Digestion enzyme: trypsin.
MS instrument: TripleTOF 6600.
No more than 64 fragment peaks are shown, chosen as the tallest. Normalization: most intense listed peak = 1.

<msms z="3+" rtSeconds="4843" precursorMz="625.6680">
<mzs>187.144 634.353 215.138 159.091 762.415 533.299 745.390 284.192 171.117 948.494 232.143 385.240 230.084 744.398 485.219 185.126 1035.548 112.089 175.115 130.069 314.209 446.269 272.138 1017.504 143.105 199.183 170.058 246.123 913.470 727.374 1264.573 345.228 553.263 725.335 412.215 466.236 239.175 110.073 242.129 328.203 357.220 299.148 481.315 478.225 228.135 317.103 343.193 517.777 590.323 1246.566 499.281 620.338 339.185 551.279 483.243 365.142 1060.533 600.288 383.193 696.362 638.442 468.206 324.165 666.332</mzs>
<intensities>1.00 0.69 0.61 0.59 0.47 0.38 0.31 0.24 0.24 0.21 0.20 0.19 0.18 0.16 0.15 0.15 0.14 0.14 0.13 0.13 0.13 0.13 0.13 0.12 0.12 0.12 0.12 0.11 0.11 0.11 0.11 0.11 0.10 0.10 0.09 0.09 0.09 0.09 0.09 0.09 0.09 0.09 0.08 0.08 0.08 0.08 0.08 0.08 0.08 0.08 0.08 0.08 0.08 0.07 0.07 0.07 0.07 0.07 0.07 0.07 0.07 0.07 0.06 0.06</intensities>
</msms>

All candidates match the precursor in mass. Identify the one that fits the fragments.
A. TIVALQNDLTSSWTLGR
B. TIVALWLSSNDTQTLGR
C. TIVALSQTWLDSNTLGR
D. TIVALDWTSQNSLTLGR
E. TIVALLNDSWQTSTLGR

E, TIVALLNDSWQTSTLGR.

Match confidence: almost certain
Fragment assignments: 187.144 -> a(2)+ | 634.353 -> y(6)+ | 215.138 -> b(2)+ | 159.091 -> imm W | 762.415 -> y(7)+ | 533.299 -> y(5)+ | 745.390 -> y(7)-NH3+ | 948.494 -> y(8)+ | 232.143 -> y(2)+ | 385.240 -> b(4)+ | 744.398 -> y(7)-H2O+ | 314.209 -> b(3)+ | 446.269 -> y(4)+ | 1017.504 -> y(9)-H2O+ | 1264.573 -> y(11)+ | 345.228 -> y(3)+ | 466.236 -> y(8)-NH3++ | 328.203 -> y(3)-NH3+ | 228.135 -> int LN | 1246.566 -> y(11)-H2O+